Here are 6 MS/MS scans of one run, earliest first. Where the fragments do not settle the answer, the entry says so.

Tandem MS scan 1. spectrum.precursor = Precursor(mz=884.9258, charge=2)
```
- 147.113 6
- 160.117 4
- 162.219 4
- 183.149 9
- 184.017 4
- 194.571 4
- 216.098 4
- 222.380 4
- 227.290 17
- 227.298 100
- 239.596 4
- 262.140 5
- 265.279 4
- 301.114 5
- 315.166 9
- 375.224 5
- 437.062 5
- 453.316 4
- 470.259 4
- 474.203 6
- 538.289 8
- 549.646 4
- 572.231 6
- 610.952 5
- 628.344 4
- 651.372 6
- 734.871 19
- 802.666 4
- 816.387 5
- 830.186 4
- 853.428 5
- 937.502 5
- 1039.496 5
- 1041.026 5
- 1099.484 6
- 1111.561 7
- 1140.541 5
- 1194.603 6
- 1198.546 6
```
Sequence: DGQPIM(+15.99)SSSQALYIDK (confidence 99%)
Mods: oxidation on M6 | Intensity explained: 22% | Bond coverage: 8 of 15 | Protein: Hemicentin-1 (HMCN1, Q96RW7) | Species: Homo sapiens
Fragment assignments:
```
- 147.113 6 = y1
- 160.117 4 = ?
- 162.219 4 = ?
- 183.149 9 = ?
- 184.017 4 = ?
- 194.571 4 = ?
- 216.098 4 = ?
- 222.380 4 = ?
- 227.290 17 = ?
- 227.298 100 = ?
- 239.596 4 = ?
- 262.140 5 = y2
- 265.279 4 = ?
- 301.114 5 = b3
- 315.166 9 = ?
- 375.224 5 = y3
- 437.062 5 = ?
- 453.316 4 = ?
- 470.259 4 = ?
- 474.203 6 = ?
- 538.289 8 = y4
- 549.646 4 = ?
- 572.231 6 = ?
- 610.952 5 = ?
- 628.344 4 = ?
- 651.372 6 = y5
- 734.871 19 = y13^2
- 802.666 4 = ?
- 816.387 5 = ?
- 830.186 4 = ?
- 853.428 5 = ?
- 937.502 5 = y8
- 1039.496 5 = ?
- 1041.026 5 = ?
- 1099.484 6 = ?
- 1111.561 7 = y10
- 1140.541 5 = ?
- 1194.603 6 = y11-64
- 1198.546 6 = ?
```

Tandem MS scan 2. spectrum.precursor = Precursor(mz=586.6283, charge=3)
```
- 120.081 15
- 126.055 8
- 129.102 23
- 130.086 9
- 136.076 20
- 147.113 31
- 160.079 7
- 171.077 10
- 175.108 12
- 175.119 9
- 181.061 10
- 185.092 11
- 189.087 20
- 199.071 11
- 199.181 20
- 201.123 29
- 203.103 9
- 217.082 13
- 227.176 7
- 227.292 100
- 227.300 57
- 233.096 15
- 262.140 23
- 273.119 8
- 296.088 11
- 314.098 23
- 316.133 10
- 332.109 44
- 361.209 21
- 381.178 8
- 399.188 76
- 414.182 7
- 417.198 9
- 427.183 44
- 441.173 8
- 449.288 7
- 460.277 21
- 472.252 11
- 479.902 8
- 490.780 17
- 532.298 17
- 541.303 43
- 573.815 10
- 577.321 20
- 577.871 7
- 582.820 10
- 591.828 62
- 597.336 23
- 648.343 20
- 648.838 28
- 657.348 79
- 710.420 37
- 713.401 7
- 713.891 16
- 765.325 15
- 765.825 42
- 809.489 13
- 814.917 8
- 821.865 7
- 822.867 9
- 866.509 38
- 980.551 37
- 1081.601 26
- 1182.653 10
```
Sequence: ESDIMTTNGVIHVVDK (confidence 99%)
Mods: none | Intensity explained: 60% | Bond coverage: 15 of 15 | Protein: Periostin (POSTN, Q15063) | Species: Homo sapiens
Fragment assignments:
```
- 120.081 15 = ?
- 126.055 8 = ?
- 129.102 23 = y1-18
- 130.086 9 = y1-17
- 136.076 20 = ?
- 147.113 31 = y1
- 160.079 7 = ?
- 171.077 10 = ?
- 175.108 12 = int. TT-28
- 175.119 9 = ?
- 181.061 10 = ?
- 185.092 11 = int. TT-18
- 189.087 20 = a2
- 199.071 11 = b2-18
- 199.181 20 = ?
- 201.123 29 = ?
- 203.103 9 = int. TT
- 217.082 13 = b2
- 227.176 7 = ?
- 227.292 100 = ?
- 227.300 57 = ?
- 233.096 15 = int. MT
- 262.140 23 = y2
- 273.119 8 = int. TNG
- 296.088 11 = ?
- 314.098 23 = b3-18
- 316.133 10 = ?
- 332.109 44 = b3
- 361.209 21 = y3
- 381.178 8 = ?
- 399.188 76 = ?
- 414.182 7 = ?
- 417.198 9 = ?
- 427.183 44 = b4-18
- 441.173 8 = ?
- 449.288 7 = int. VIHV
- 460.277 21 = y4
- 472.252 11 = ?
- 479.902 8 = ?
- 490.780 17 = y9^2
- 532.298 17 = y10-18^2
- 541.303 43 = y10^2
- 573.815 10 = ?
- 577.321 20 = ?
- 577.871 7 = ?
- 582.820 10 = y11-18^2
- 591.828 62 = y11^2
- 597.336 23 = y5
- 648.343 20 = y12-18^2
- 648.838 28 = y12-17^2
- 657.348 79 = y12^2
- 710.420 37 = y6
- 713.401 7 = ?
- 713.891 16 = y13^2
- 765.325 15 = ?
- 765.825 42 = ?
- 809.489 13 = y7
- 814.917 8 = y15^2
- 821.865 7 = ?
- 822.867 9 = ?
- 866.509 38 = y8
- 980.551 37 = y9
- 1081.601 26 = y10
- 1182.653 10 = y11
```

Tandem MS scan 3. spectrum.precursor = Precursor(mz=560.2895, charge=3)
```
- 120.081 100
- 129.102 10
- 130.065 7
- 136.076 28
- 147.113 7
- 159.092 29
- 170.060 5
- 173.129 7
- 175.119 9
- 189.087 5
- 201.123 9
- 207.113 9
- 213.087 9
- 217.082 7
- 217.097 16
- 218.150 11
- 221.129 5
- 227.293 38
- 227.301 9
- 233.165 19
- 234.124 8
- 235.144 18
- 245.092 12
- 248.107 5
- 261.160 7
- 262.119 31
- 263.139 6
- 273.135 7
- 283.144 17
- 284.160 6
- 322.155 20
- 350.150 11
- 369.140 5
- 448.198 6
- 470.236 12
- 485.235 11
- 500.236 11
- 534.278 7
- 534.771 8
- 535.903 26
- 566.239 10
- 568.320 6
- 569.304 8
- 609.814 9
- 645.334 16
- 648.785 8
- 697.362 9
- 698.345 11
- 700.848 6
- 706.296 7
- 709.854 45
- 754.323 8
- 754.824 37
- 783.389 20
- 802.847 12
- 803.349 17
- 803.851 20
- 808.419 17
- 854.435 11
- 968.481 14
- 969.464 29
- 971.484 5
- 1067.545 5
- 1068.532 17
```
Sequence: LFEASIETGDRVWR (confidence 90%)
Mods: none | Intensity explained: 28% | Bond coverage: 5 of 13 | Protein: Cytosol aminopeptidase (LAP3, P28838) | Species: Homo sapiens
Fragment assignments:
```
- 120.081 100 = immonium F
- 129.102 10 = ?
- 130.065 7 = ?
- 136.076 28 = ?
- 147.113 7 = ?
- 159.092 29 = immonium W
- 170.060 5 = ?
- 173.129 7 = ?
- 175.119 9 = y1
- 189.087 5 = ?
- 201.123 9 = ?
- 207.113 9 = ?
- 213.087 9 = ?
- 217.082 7 = ?
- 217.097 16 = ?
- 218.150 11 = ?
- 221.129 5 = ?
- 227.293 38 = ?
- 227.301 9 = ?
- 233.165 19 = a2
- 234.124 8 = ?
- 235.144 18 = ?
- 245.092 12 = ?
- 248.107 5 = ?
- 261.160 7 = b2
- 262.119 31 = ?
- 263.139 6 = ?
- 273.135 7 = ?
- 283.144 17 = ?
- 284.160 6 = ?
- 322.155 20 = ?
- 350.150 11 = ?
- 369.140 5 = ?
- 448.198 6 = ?
- 470.236 12 = ?
- 485.235 11 = ?
- 500.236 11 = ?
- 534.278 7 = ?
- 534.771 8 = ?
- 535.903 26 = ?
- 566.239 10 = ?
- 568.320 6 = ?
- 569.304 8 = ?
- 609.814 9 = y10^2
- 645.334 16 = y11^2
- 648.785 8 = ?
- 697.362 9 = ?
- 698.345 11 = ?
- 700.848 6 = y12-18^2
- 706.296 7 = ?
- 709.854 45 = y12^2
- 754.323 8 = ?
- 754.824 37 = ?
- 783.389 20 = y13^2
- 802.847 12 = ?
- 803.349 17 = ?
- 803.851 20 = ?
- 808.419 17 = ?
- 854.435 11 = ?
- 968.481 14 = ?
- 969.464 29 = ?
- 971.484 5 = ?
- 1067.545 5 = ?
- 1068.532 17 = ?
```

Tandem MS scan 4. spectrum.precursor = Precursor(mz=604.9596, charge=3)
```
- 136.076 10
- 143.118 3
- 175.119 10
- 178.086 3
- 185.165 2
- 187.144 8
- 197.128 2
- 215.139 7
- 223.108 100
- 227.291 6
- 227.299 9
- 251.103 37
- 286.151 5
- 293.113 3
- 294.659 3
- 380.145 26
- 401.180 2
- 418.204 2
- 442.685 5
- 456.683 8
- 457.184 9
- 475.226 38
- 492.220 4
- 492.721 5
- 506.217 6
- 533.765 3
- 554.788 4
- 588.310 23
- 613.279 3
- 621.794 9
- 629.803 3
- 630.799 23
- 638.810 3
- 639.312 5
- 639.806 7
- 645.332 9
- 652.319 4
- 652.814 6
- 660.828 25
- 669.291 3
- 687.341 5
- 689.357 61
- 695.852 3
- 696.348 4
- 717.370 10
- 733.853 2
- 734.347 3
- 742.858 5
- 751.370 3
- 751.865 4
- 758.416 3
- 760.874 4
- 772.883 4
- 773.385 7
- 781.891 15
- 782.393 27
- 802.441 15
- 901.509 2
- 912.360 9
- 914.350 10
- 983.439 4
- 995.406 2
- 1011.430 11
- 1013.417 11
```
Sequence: GKEFSQSSC(+57.02)LQTRER (confidence 60%)
Fragment assignments:
```
- 136.076 10 = ?
- 143.118 3 = ?
- 175.119 10 = y1
- 178.086 3 = ?
- 185.165 2 = ?
- 187.144 8 = ?
- 197.128 2 = ?
- 215.139 7 = ?
- 223.108 100 = b4-17^2
- 227.291 6 = ?
- 227.299 9 = ?
- 251.103 37 = ?
- 286.151 5 = y2-18
- 293.113 3 = ?
- 294.659 3 = ?
- 380.145 26 = ?
- 401.180 2 = ?
- 418.204 2 = ?
- 442.685 5 = ?
- 456.683 8 = ?
- 457.184 9 = ?
- 475.226 38 = ?
- 492.220 4 = ?
- 492.721 5 = ?
- 506.217 6 = b9^2
- 533.765 3 = ?
- 554.788 4 = ?
- 588.310 23 = ?
- 613.279 3 = ?
- 621.794 9 = ?
- 629.803 3 = ?
- 630.799 23 = ?
- 638.810 3 = ?
- 639.312 5 = ?
- 639.806 7 = ?
- 645.332 9 = ?
- 652.319 4 = ?
- 652.814 6 = ?
- 660.828 25 = ?
- 669.291 3 = ?
- 687.341 5 = ?
- 689.357 61 = y5
- 695.852 3 = ?
- 696.348 4 = ?
- 717.370 10 = ?
- 733.853 2 = ?
- 734.347 3 = ?
- 742.858 5 = ?
- 751.370 3 = ?
- 751.865 4 = ?
- 758.416 3 = ?
- 760.874 4 = ?
- 772.883 4 = ?
- 773.385 7 = ?
- 781.891 15 = ?
- 782.393 27 = ?
- 802.441 15 = y6
- 901.509 2 = ?
- 912.360 9 = ?
- 914.350 10 = ?
- 983.439 4 = ?
- 995.406 2 = ?
- 1011.430 11 = b9
- 1013.417 11 = ?
```

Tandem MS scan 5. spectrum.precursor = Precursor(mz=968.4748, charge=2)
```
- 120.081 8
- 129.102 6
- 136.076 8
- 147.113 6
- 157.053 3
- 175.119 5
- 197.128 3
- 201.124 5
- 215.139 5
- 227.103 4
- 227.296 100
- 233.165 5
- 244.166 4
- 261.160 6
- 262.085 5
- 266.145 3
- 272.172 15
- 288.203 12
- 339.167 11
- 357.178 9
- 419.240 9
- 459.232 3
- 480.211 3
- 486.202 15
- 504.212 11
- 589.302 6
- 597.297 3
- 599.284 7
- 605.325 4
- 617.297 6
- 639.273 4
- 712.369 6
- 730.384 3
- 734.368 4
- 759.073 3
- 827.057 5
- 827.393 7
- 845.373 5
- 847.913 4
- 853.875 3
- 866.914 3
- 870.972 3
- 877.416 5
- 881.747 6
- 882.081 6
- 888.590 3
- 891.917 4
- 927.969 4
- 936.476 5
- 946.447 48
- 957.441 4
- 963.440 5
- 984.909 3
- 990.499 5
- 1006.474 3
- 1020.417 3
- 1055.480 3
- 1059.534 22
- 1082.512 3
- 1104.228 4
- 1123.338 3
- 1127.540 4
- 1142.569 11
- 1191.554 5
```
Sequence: ELNM(+15.99)IIM(+15.99)LPDETTDLR (confidence 99%)
Mods: oxidation on M4 and oxidation on M7 | Intensity explained: 40% | Bond coverage: 10 of 15 | Protein: Serpin B6 (SERPINB6, P35237) | Species: Homo sapiens
Fragment assignments:
```
- 120.081 8 = ?
- 129.102 6 = ?
- 136.076 8 = ?
- 147.113 6 = ?
- 157.053 3 = ?
- 175.119 5 = y1
- 197.128 3 = ?
- 201.124 5 = ?
- 215.139 5 = a2
- 227.103 4 = ?
- 227.296 100 = ?
- 233.165 5 = ?
- 244.166 4 = ?
- 261.160 6 = ?
- 262.085 5 = ?
- 266.145 3 = ?
- 272.172 15 = ?
- 288.203 12 = y2
- 339.167 11 = b3-18
- 357.178 9 = b3
- 419.240 9 = ?
- 459.232 3 = ?
- 480.211 3 = ?
- 486.202 15 = b4-18
- 504.212 11 = b4
- 589.302 6 = a5
- 597.297 3 = ?
- 599.284 7 = b5-18
- 605.325 4 = y5
- 617.297 6 = b5
- 639.273 4 = ?
- 712.369 6 = b6-18
- 730.384 3 = b6
- 734.368 4 = y6
- 759.073 3 = ?
- 827.057 5 = ?
- 827.393 7 = ?
- 845.373 5 = ?
- 847.913 4 = ?
- 853.875 3 = ?
- 866.914 3 = ?
- 870.972 3 = ?
- 877.416 5 = b7
- 881.747 6 = ?
- 882.081 6 = ?
- 888.590 3 = ?
- 891.917 4 = ?
- 927.969 4 = ?
- 936.476 5 = precursor-64^2
- 946.447 48 = y8
- 957.441 4 = ?
- 963.440 5 = ?
- 984.909 3 = ?
- 990.499 5 = b8
- 1006.474 3 = ?
- 1020.417 3 = ?
- 1055.480 3 = ?
- 1059.534 22 = y9
- 1082.512 3 = ?
- 1104.228 4 = ?
- 1123.338 3 = ?
- 1127.540 4 = ?
- 1142.569 11 = y10-64
- 1191.554 5 = ?
```

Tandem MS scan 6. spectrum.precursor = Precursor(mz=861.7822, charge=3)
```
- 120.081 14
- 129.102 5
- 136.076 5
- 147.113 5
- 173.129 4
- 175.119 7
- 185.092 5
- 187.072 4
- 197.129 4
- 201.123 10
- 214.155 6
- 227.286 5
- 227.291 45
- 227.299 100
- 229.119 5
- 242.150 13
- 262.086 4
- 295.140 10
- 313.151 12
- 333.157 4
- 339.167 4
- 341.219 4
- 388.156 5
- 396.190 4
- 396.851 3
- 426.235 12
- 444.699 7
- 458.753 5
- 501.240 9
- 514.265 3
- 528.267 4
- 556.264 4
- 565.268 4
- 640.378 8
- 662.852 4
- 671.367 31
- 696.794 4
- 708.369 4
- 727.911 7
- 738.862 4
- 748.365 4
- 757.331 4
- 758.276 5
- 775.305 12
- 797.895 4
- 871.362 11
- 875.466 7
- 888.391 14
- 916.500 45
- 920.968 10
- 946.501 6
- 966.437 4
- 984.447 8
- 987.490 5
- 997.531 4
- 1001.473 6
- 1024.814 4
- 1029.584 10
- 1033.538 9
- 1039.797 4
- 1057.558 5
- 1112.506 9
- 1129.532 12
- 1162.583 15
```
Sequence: LNM(+15.99)DGNNLIQIPSQLPSTLEELK (confidence 90%)
Mods: oxidation on M3 | Intensity explained: 38% | Bond coverage: 8 of 22 | Protein: Extracellular matrix protein 2 (ECM2, O94769) | Species: Homo sapiens
Fragment assignments:
```
- 120.081 14 = ?
- 129.102 5 = y1-18
- 136.076 5 = ?
- 147.113 5 = y1
- 173.129 4 = ?
- 175.119 7 = ?
- 185.092 5 = ?
- 187.072 4 = ?
- 197.129 4 = ?
- 201.123 10 = ?
- 214.155 6 = ?
- 227.286 5 = ?
- 227.291 45 = ?
- 227.299 100 = ?
- 229.119 5 = ?
- 242.150 13 = ?
- 262.086 4 = ?
- 295.140 10 = int. PSQ-18
- 313.151 12 = int. PSQ
- 333.157 4 = ?
- 339.167 4 = ?
- 341.219 4 = int. NLI
- 388.156 5 = ?
- 396.190 4 = ?
- 396.851 3 = ?
- 426.235 12 = int. QIPS
- 444.699 7 = ?
- 458.753 5 = y8^2
- 501.240 9 = ?
- 514.265 3 = ?
- 528.267 4 = int. PSTLE
- 556.264 4 = ?
- 565.268 4 = ?
- 640.378 8 = ?
- 662.852 4 = y12-17^2
- 671.367 31 = y12^2
- 696.794 4 = ?
- 708.369 4 = ?
- 727.911 7 = y13^2
- 738.862 4 = ?
- 748.365 4 = ?
- 757.331 4 = ?
- 758.276 5 = b7-17
- 775.305 12 = b7
- 797.895 4 = ?
- 871.362 11 = b8-17
- 875.466 7 = ?
- 888.391 14 = b8
- 916.500 45 = y8
- 920.968 10 = ?
- 946.501 6 = ?
- 966.437 4 = ?
- 984.447 8 = b9-17
- 987.490 5 = ?
- 997.531 4 = ?
- 1001.473 6 = b9
- 1024.814 4 = ?
- 1029.584 10 = y9
- 1033.538 9 = ?
- 1039.797 4 = ?
- 1057.558 5 = ?
- 1112.506 9 = b10-17
- 1129.532 12 = b10
- 1162.583 15 = ?
```

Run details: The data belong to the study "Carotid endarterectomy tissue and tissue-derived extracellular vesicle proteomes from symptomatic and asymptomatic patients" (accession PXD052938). The sample comes from Homo sapiens. Proteins were proteolysed with trypsin. Note that the data were acquired on Orbitrap Exploris 480 with HCD fragmentation.